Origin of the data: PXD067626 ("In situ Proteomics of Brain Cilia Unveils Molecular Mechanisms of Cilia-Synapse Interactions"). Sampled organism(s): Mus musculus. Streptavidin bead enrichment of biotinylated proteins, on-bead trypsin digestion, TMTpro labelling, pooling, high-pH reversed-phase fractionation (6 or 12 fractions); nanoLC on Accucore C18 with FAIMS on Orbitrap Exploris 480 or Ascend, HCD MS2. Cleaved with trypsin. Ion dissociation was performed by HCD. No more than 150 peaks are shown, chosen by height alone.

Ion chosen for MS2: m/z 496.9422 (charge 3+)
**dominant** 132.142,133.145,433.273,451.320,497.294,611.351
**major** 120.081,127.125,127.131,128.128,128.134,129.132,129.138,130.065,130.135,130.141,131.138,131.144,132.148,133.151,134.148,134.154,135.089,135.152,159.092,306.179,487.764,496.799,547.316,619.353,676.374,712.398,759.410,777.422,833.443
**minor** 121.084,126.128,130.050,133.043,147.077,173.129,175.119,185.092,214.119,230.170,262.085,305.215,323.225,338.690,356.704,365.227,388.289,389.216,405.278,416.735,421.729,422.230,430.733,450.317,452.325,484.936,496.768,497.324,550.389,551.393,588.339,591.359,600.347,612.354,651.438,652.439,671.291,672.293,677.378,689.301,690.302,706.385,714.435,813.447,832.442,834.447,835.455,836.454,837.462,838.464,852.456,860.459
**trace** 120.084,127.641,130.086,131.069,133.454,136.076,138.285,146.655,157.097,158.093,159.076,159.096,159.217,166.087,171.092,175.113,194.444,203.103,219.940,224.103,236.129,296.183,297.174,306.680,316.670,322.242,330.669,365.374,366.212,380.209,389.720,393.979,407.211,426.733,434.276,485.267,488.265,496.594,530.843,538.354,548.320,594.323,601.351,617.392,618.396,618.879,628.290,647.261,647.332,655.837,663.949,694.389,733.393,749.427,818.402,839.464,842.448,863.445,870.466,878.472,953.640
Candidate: (+304.21)-QWGTTC(+57.02)K(+304.21)
P(correct): 99%
Modifications: a TMTpro tag on the N-terminus, carbamidomethylation on C6 and a TMTpro tag on K7 | Molecular formula: C53[13C]14H107N13[15N]4O18S | Calculated mass: 1487.8052 Da | Bonds covered: 6 of 6 | Neutral mass: 1487.805 Da
Annotation:
| m/z | ion |
|---|---|
| 126.128 | reporter ion |
| 127.125 | reporter ion |
| 127.131 | reporter ion |
| 128.128 | reporter ion |
| 128.134 | reporter ion |
| 129.132 | reporter ion |
| 129.138 | reporter ion |
| 130.135 | reporter ion |
| 130.141 | reporter ion |
| 131.138 | reporter ion |
| 131.144 | reporter ion |
| 132.142 | reporter ion |
| 132.148 | reporter ion |
| 133.043 | immonium C(cam) |
| 133.145 | reporter ion |
| 133.151 | reporter ion |
| 134.148 | reporter ion |
| 134.154 | reporter ion |
| 135.152 | reporter ion |
| 159.076 | internal-GT |
| 159.092 | immonium W |
| 185.092 | internal-TT-H2O |
| 203.103 | internal-TT |
| 262.085 | internal-TC(+57.02) |
| 305.215 | cleaved tag |
| 306.179 | y2++ |
| 306.680 | y2++ isotope |
| 356.704 | y3++ |
| 405.278 | a1 |
| 426.733 | y5-H2O++ |
| 433.273 | b1 |
| 434.276 | b1 isotope |
| 451.320 | y1 |
| 452.325 | y1 isotope |
| 591.359 | a2 |
| 594.323 | y2-NH3 |
| 611.351 | y2 |
| 612.354 | y2 isotope |
| 619.353 | b2 |
| 676.374 | b3 |
| 677.378 | b3 isotope |
| 694.389 | y3-H2O |
| 712.398 | y3 |
| 749.427 | a4 |
| 759.410 | b4-H2O |
| 777.422 | b4 |
| 813.447 | y4 |
| 852.456 | y5-H2O |
| 860.459 | b5-H2O |
| 870.466 | y5 |
| 878.472 | b5 |